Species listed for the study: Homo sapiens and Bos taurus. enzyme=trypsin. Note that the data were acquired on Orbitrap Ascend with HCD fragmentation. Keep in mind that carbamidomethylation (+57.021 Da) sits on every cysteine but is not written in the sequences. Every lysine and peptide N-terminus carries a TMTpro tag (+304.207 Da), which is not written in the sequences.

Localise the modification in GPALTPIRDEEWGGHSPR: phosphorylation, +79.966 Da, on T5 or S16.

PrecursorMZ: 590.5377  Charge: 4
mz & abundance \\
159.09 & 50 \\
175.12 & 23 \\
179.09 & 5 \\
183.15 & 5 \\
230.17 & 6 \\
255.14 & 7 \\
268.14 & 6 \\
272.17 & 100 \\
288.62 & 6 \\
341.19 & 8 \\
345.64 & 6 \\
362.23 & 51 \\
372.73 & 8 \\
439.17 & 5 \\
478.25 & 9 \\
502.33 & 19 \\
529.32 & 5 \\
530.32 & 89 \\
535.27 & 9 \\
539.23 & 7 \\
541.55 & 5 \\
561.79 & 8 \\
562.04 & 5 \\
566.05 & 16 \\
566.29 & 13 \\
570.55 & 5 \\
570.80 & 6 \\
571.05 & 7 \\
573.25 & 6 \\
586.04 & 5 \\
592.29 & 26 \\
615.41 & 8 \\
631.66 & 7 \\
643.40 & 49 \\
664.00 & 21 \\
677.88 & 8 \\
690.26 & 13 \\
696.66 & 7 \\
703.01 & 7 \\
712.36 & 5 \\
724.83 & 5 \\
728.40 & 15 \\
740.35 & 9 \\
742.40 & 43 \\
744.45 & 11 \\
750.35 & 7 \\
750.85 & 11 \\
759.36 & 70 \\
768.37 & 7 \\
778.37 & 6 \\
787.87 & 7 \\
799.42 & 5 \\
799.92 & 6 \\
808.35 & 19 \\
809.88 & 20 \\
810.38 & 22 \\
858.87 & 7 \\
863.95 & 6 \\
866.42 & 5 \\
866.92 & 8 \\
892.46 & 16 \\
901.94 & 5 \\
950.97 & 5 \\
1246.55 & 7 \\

Localization to S16 is in line with b11^2+ at 742.40, y13^2+ at 808.35 and b14^2+ at 892.46; localization to T5 is not. It sits on S16: GPALTPIRDEEWGGHS[Phospho]PR.

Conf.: confident, 99%
Peak identities: imm. W = 159.09, y1 = 175.12, y2-NH3 = 255.14, y5-H3PO4^2+ = 268.14, y2 = 272.17, y4^2+ = 288.62, y3-H3PO4 = 341.19, y6^2+ = 345.64, b1 = 362.23, y4-H3PO4 = 478.25, a3 = 502.33, b3 = 530.32, y5-H3PO4 = 535.27, y13^3+ = 539.23, parent-H3PO4^4+ = 566.05, parent-H3PO4^4+ isotope = 566.29, parent-H2O^4+ = 586.04, y6-H3PO4 = 592.29, a4 = 615.41, b4 = 643.40, b10^2+ = 677.88, y6 = 690.26, b16^3+ = 696.66, int PIRDEE = 740.35, b11^2+ = 742.40, b5 = 744.45, y13-H3PO4^2+ = 759.36, y7-H3PO4 = 778.37, y13^2+ = 808.35, y14-H3PO4^2+ = 809.88, y14-H3PO4^2+ isotope = 810.38, y14^2+ = 858.87, b13^2+ = 863.95, y15-H3PO4^2+ = 866.42, y15-H3PO4^2+ isotope = 866.92, b14^2+ = 892.46, y16-H3PO4^2+ = 901.94